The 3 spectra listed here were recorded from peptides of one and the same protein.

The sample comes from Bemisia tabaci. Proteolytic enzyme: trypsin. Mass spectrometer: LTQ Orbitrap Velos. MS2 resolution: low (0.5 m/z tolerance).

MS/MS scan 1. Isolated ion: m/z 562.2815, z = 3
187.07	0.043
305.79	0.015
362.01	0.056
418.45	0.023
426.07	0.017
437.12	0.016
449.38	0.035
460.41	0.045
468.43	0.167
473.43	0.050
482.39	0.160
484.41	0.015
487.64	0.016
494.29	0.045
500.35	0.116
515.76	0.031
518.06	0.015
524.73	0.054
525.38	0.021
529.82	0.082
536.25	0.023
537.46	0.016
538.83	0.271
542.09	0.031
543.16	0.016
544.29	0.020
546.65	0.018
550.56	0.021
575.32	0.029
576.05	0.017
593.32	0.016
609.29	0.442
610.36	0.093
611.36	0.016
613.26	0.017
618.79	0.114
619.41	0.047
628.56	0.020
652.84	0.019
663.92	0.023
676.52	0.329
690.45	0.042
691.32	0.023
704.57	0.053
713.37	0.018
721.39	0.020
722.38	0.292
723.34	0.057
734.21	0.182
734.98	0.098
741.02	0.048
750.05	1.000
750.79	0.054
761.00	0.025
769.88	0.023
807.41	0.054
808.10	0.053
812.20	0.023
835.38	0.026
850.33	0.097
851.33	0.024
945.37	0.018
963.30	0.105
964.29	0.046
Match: ADFDSGKELLC[Methylthio]TVLK
Confidence: almost certain, 99%
Lower-ranked matches: none
Peak labels:
187.07	0.043 b2
305.79	0.015 n/a
362.01	0.056 n/a
418.45	0.023 y7++
426.07	0.017 n/a
437.12	0.016 n/a
449.38	0.035 n/a
460.41	0.045 y4
468.43	0.167 n/a
473.43	0.050 n/a
482.39	0.160 b9++
484.41	0.015 n/a
487.64	0.016 n/a
494.29	0.045 n/a
500.35	0.116 y13+++
515.76	0.031 n/a
518.06	0.015 n/a
524.73	0.054 n/a
525.38	0.021 n/a
529.82	0.082 b10-H2O++
536.25	0.023 b5
537.46	0.016 n/a
538.83	0.271 b10++ or y14+++
542.09	0.031 n/a
543.16	0.016 n/a
544.29	0.020 n/a
546.65	0.018 n/a
550.56	0.021 n/a
575.32	0.029 n/a
576.05	0.017 n/a
593.32	0.016 n/a
609.29	0.442 y5
610.36	0.093 y5 isotope
611.36	0.016 n/a
613.26	0.017 n/a
618.79	0.114 y11++
619.41	0.047 n/a
628.56	0.020 n/a
652.84	0.019 n/a
663.92	0.023 b12++
676.52	0.329 y12++
690.45	0.042 n/a
691.32	0.023 n/a
704.57	0.053 n/a
713.37	0.018 n/a
721.39	0.020 b7
722.38	0.292 y6
723.34	0.057 y6 isotope
734.21	0.182 n/a
734.98	0.098 n/a
741.02	0.048 n/a
750.05	1.000 y13++
750.79	0.054 n/a
761.00	0.025 n/a
769.88	0.023 b14++
807.41	0.054 y14++
808.10	0.053 n/a
812.20	0.023 n/a
835.38	0.026 y7
850.33	0.097 b8
851.33	0.024 b8 isotope
945.37	0.018 n/a
963.30	0.105 b9
964.29	0.046 b9 isotope

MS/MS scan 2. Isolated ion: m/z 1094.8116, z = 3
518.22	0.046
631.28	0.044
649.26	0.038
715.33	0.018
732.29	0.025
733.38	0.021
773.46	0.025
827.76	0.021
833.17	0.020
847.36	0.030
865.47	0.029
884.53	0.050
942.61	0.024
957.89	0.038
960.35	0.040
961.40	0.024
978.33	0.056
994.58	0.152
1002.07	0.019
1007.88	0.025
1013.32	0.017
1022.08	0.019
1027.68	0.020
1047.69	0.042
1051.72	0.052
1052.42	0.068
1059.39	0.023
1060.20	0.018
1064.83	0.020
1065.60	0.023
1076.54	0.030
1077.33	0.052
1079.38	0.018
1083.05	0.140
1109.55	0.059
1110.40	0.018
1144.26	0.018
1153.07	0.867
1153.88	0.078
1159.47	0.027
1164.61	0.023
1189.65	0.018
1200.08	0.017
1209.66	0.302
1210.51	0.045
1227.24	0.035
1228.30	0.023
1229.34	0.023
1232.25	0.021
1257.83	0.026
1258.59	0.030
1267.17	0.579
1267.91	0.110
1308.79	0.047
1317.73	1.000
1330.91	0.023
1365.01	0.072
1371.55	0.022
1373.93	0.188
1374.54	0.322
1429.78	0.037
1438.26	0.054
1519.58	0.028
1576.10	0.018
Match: EDYQLTDISDDGYLC[Methylthio]LMSDNGDLREDLK
Confidence: almost certain, 99%
Lower-ranked matches: none
Peak labels:
518.22	0.046 b4-H2O
631.28	0.044 n/a
649.26	0.038 b5
715.33	0.018 n/a
732.29	0.025 b6-H2O
733.38	0.021 n/a
773.46	0.025 y6
827.76	0.021 n/a
833.17	0.020 n/a
847.36	0.030 b7-H2O
865.47	0.029 b7
884.53	0.050 y15++
942.61	0.024 n/a
957.89	0.038 n/a
960.35	0.040 b8-H2O
961.40	0.024 n/a
978.33	0.056 b8
994.58	0.152 y17++
1002.07	0.019 n/a
1007.88	0.025 n/a
1013.32	0.017 n/a
1022.08	0.019 n/a
1027.68	0.020 n/a
1047.69	0.042 n/a
1051.72	0.052 n/a
1052.42	0.068 n/a
1059.39	0.023 y9
1060.20	0.018 y9 isotope
1064.83	0.020 n/a
1065.60	0.023 b9
1076.54	0.030 n/a
1077.33	0.052 n/a
1079.38	0.018 n/a
1083.05	0.140 n/a
1109.55	0.059 y19++
1110.40	0.018 n/a
1144.26	0.018 n/a
1153.07	0.867 y20++
1153.88	0.078 n/a
1159.47	0.027 n/a
1164.61	0.023 n/a
1189.65	0.018 n/a
1200.08	0.017 n/a
1209.66	0.302 y21++
1210.51	0.045 n/a
1227.24	0.035 n/a
1228.30	0.023 n/a
1229.34	0.023 n/a
1232.25	0.021 n/a
1257.83	0.026 n/a
1258.59	0.030 n/a
1267.17	0.579 y22++
1267.91	0.110 n/a
1308.79	0.047 n/a
1317.73	1.000 y23++
1330.91	0.023 n/a
1365.01	0.072 n/a
1371.55	0.022 n/a
1373.93	0.188 n/a
1374.54	0.322 y24++
1429.78	0.037 n/a
1438.26	0.054 y25++
1519.58	0.028 y26++
1576.10	0.018 n/a

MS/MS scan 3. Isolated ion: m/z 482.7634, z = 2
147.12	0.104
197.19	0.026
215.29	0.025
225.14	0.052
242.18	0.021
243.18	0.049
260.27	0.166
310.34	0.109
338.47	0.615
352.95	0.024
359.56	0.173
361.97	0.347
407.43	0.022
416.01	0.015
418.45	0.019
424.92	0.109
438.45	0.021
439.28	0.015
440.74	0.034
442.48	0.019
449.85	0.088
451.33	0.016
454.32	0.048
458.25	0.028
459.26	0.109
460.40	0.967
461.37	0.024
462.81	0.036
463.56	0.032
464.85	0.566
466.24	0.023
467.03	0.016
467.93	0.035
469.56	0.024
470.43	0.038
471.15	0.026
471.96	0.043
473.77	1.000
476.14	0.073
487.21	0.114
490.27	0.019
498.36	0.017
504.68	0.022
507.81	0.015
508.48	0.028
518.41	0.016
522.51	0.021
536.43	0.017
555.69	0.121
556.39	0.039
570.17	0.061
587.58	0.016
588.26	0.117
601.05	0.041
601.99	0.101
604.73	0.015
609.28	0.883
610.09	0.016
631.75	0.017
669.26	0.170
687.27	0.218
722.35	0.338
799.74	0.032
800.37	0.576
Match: ELLC[Methylthio]TVLK
Confidence: almost certain, 99%
Lower-ranked matches: none
Peak labels:
147.12	0.104 y1
197.19	0.026 n/a
215.29	0.025 a2
225.14	0.052 b2-H2O
242.18	0.021 y2-H2O
243.18	0.049 n/a
260.27	0.166 y2
310.34	0.109 n/a
338.47	0.615 n/a
352.95	0.024 n/a
359.56	0.173 n/a
361.97	0.347 y6++
407.43	0.022 n/a
416.01	0.015 n/a
418.45	0.019 n/a
424.92	0.109 n/a
438.45	0.021 n/a
439.28	0.015 n/a
440.74	0.034 n/a
442.48	0.019 n/a
449.85	0.088 n/a
451.33	0.016 n/a
454.32	0.048 n/a
458.25	0.028 n/a
459.26	0.109 n/a
460.40	0.967 y4
461.37	0.024 y4 isotope
462.81	0.036 n/a
463.56	0.032 n/a
464.85	0.566 n/a
466.24	0.023 n/a
467.03	0.016 n/a
467.93	0.035 n/a
469.56	0.024 n/a
470.43	0.038 n/a
471.15	0.026 n/a
471.96	0.043 n/a
473.77	1.000 precursor-H2O++
476.14	0.073 n/a
487.21	0.114 b4-H2O
490.27	0.019 n/a
498.36	0.017 n/a
504.68	0.022 n/a
507.81	0.015 n/a
508.48	0.028 n/a
518.41	0.016 n/a
522.51	0.021 n/a
536.43	0.017 n/a
555.69	0.121 n/a
556.39	0.039 n/a
570.17	0.061 n/a
587.58	0.016 n/a
588.26	0.117 b5-H2O
601.05	0.041 n/a
601.99	0.101 n/a
604.73	0.015 n/a
609.28	0.883 y5
610.09	0.016 y5 isotope
631.75	0.017 n/a
669.26	0.170 n/a
687.27	0.218 b6-H2O
722.35	0.338 y6
799.74	0.032 n/a
800.37	0.576 b7-H2O

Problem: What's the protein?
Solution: Eukaryotic translation initiation factor 5A (BEMITA_LOCUS852, A0A9P0A196).

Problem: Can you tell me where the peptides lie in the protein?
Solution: EDYQLTDISDDGYLCLMSDNGDLREDLK (88-115), ADFDSGKELLCTVLK (127-141), ELLCTVLK (134-141).

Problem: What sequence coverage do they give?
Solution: 27% (43 of 159 residues).